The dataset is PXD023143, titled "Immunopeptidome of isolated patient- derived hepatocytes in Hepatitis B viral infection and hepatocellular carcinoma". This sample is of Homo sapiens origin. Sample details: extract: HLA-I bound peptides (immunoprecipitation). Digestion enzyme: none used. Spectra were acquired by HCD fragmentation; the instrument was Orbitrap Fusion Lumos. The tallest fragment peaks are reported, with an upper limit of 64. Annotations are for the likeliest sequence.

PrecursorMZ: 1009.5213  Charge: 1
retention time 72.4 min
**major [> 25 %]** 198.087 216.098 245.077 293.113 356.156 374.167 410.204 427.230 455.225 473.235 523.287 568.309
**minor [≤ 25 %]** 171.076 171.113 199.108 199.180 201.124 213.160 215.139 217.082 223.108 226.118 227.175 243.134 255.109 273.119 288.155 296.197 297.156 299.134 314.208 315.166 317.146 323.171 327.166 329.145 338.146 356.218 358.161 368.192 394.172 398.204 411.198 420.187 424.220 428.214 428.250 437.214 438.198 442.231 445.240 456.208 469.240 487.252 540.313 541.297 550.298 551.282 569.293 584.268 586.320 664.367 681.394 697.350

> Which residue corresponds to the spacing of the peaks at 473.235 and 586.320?
A residue mass of 113.084, that of leucine or isoleucine (L/I), matches the observed gap of 113.085.

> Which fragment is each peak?
mz,ion
455.225,b5-H2O
356.156,b4-H2O
568.309,b6-H2O
374.167,b4
293.113,y2-H2O
473.235,b5
297.156,internal NTV-H2O
445.240,a5
586.320,b6
456.208,b5-NH3
315.166,internal NTV
569.293,b6-NH3
299.134,internal TNT-H2O
273.119,b3
681.394,b7-H2O
314.208,internal TVI
356.218,internal ILE
296.197,internal TVI-H2O
317.146,internal TNT
428.250,internal NTVI

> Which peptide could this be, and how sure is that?
GTNTVILEY [99%]

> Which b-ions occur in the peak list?
b3, b4, b5 and b6.

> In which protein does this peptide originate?
Small membrane A-kinase anchor protein (C2orf88, Q9BSF0), residues 53 to 61.

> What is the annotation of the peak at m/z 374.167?
m/z: 374.167 | Ion: b4 | Description: the first 4 residues (GTNT), charge 1+

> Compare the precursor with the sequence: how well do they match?
The expected m/z is 1009.5201, making the error +1.2 ppm.